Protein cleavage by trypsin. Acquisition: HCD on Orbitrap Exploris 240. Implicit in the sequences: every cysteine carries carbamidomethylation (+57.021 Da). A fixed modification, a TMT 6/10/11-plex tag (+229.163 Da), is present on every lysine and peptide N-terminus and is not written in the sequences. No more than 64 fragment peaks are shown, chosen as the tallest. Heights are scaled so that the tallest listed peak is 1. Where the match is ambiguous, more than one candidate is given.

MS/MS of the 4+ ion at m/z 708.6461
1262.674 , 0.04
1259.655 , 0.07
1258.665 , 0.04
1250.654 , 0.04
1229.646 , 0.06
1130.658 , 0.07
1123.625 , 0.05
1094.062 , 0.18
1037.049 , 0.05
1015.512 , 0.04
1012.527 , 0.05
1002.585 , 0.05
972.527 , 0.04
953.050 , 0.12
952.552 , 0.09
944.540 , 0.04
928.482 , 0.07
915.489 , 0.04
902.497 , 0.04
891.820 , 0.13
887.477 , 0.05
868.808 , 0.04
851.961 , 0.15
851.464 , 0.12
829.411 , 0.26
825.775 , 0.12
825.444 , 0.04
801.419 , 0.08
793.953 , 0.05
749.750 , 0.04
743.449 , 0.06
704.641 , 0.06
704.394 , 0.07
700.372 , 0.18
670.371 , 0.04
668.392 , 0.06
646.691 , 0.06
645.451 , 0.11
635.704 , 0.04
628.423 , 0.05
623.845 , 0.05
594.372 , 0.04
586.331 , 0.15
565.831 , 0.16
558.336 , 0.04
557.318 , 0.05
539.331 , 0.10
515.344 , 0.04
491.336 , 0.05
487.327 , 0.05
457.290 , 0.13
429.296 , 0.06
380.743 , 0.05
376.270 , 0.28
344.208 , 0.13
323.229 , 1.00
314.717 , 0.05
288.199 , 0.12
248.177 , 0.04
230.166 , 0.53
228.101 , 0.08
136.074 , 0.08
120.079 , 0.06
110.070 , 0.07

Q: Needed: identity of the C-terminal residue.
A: K, that is, lysine.

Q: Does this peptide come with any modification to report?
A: No, nothing to report.

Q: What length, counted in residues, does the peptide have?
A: 18 residues in total.

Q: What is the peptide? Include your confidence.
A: NIENEVSTLKDQLEDLRK
Estimated confidence: 99%

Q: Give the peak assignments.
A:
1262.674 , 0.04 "n/a"
1259.655 , 0.07 "n/a"
1258.665 , 0.04 "n/a"
1250.654 , 0.04 "n/a"
1229.646 , 0.06 "b9+"
1130.658 , 0.07 "y7+"
1123.625 , 0.05 "y15++"
1094.062 , 0.18 "b15++"
1037.049 , 0.05 "n/a"
1015.512 , 0.04 "b7+"
1012.527 , 0.05 "n/a"
1002.585 , 0.05 "n/a"
972.527 , 0.04 "n/a"
953.050 , 0.12 "y12++ 13C"
952.552 , 0.09 "y12++"
944.540 , 0.04 "n/a"
928.482 , 0.07 "b6+"
915.489 , 0.04 "b12++"
902.497 , 0.04 "n/a"
891.820 , 0.13 "n/a"
887.477 , 0.05 "n/a"
868.808 , 0.04 "n/a"
851.961 , 0.15 "b11++ 13C"
851.464 , 0.12 "b11++"
829.411 , 0.26 "b5+"
825.775 , 0.12 "n/a"
825.444 , 0.04 "n/a"
801.419 , 0.08 "a5+"
793.953 , 0.05 "b10++"
749.750 , 0.04 "n/a"
743.449 , 0.06 "y4-NH3+"
704.641 , 0.06 "precursor-NH3++++ 13C"
704.394 , 0.07 "precursor-NH3++++"
700.372 , 0.18 "b4+"
670.371 , 0.04 "n/a"
668.392 , 0.06 "y13+++"
646.691 , 0.06 "n/a"
645.451 , 0.11 "y3+"
635.704 , 0.04 "n/a"
628.423 , 0.05 "y3-NH3+"
623.845 , 0.05 "n/a"
594.372 , 0.04 "n/a"
586.331 , 0.15 "b3+"
565.831 , 0.16 "y7++"
558.336 , 0.04 "a3+"
557.318 , 0.05 "y7-NH3++"
539.331 , 0.10 "n/a"
515.344 , 0.04 "y2-NH3+"
491.336 , 0.05 "n/a"
487.327 , 0.05 "n/a"
457.290 , 0.13 "b2+"
429.296 , 0.06 "a2+"
380.743 , 0.05 "y4++"
376.270 , 0.28 "y1+"
344.208 , 0.13 "b1+"
323.229 , 1.00 "y3++"
314.717 , 0.05 "y3-NH3++"
288.199 , 0.12 "n/a"
248.177 , 0.04 "n/a"
230.166 , 0.53 "tag ion"
228.101 , 0.08 "n/a"
136.074 , 0.08 "n/a"
120.079 , 0.06 "n/a"
110.070 , 0.07 "n/a"

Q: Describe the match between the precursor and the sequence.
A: The theoretical value, m/z 708.6575, yields a relative error of -16.1 ppm.

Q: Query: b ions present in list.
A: b1, b2, b3, b4, b5, b6, b7, b9, b10, b11, b12 and b15.

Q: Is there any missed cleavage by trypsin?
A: The number of missed sites is 2: after K10 and R17.